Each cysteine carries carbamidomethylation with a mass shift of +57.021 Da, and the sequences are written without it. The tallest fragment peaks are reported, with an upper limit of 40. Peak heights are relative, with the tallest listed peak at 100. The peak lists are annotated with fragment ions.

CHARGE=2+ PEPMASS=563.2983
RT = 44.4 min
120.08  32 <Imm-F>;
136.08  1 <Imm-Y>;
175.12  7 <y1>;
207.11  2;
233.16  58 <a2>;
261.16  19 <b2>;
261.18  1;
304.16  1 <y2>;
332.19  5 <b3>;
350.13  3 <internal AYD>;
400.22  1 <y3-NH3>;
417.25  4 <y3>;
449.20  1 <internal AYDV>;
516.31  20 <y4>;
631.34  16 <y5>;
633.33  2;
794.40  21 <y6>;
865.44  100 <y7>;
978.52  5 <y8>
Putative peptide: FIAYDVLER, probability 0.99
Modifications: none
Formula: C53H80N12O15
Monoisotopic mass: 1124.5866 Da
Mass error: -4.1 ppm
Matched intensity: 98%
Backbone bonds with an ion: 8 of 8
Taxon: Homo sapiens
Observed mass: 1124.582 Da
Order taken from the database: none

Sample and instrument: In terms of species, the sample is from Homo sapiens. Fragmentation used: HCD.